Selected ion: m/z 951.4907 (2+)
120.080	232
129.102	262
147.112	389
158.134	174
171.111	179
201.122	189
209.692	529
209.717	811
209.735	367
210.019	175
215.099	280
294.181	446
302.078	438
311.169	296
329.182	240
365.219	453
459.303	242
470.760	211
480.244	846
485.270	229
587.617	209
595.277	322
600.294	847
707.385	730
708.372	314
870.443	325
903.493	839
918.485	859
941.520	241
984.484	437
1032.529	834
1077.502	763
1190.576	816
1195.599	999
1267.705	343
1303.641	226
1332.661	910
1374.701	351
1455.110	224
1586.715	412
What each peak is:
y1	147.112
y2	294.181
y3	365.219
y4	480.244
y5	595.277
y8	918.485
y9	1032.529
y10	1195.599
y11	1332.661
b2	171.111
b4	329.182
b7	707.385
b8	870.443
b9	984.484
y1-H2O	129.102
b4-H2O	311.169
int. SL	201.122
immonium F	120.080
Candidate peptides:
* LGASLQHYNPLIDDAFK - 99%
Calculated mass: 1900.9683 Da; Mass error: -0.8 ppm; Bond coverage: 11 of 16; Taxon: Liquorilactobacillus hordei; Precursor neutral mass: 1900.967 Da

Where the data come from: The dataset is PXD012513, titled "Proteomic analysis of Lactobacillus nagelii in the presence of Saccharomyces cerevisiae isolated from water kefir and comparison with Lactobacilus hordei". Enzymatic digestion was performed using trypsin. The spectra come from Q Exactive HF, and fragmentation was by HCD.